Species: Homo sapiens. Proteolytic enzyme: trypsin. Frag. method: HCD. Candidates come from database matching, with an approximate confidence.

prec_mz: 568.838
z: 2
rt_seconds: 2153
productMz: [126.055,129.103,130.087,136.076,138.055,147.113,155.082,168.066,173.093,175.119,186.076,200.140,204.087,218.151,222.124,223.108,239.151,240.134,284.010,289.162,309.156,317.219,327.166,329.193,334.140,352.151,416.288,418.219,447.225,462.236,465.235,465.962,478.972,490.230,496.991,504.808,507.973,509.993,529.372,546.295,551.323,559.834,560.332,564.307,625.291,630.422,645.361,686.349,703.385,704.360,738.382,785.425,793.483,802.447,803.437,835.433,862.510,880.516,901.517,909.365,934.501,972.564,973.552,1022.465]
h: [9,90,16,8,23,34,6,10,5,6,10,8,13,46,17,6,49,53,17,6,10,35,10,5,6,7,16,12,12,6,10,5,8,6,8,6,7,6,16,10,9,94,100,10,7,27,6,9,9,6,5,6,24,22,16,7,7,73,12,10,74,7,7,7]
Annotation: y1 (147.113), y2 (218.151), y3 (317.219), y4 (416.288), y5 (529.372), y6 (630.422), y7 (793.483), y8 (880.516), y9(2+) (504.808), y1-H2O (129.103), y1-NH3 (130.087), y2-H2O (200.140), y8-H2O (862.510), b2-H2O (239.151), b2-NH3 (240.134), b3-NH3 (327.166), b4-NH3 (490.230), b6-H2O (703.385), b6-NH3 (704.360), b7-H2O (802.447), b7-NH3 (803.437), b8-H2O (901.517), precursor-H2O(2+) (559.834), precursor-NH3(2+) (560.332), int SYT-H2O (334.140), int SYT (352.151), int SYTL (465.235), Imm-Y (136.076)
Peptide: QKSYTLVVAK (0.99)
Formula: C52H89N13O15
Calculated monoisotopic mass: 1135.6601 Da
Intensity explained: 68%
Bond coverage: 9 of 9
Protein match: Band 4.1-like protein 2 (EPB41L2, O43491)
Organism: Homo sapiens
Measured neutral mass: 1135.661 Da
Residues the ladder does not order: none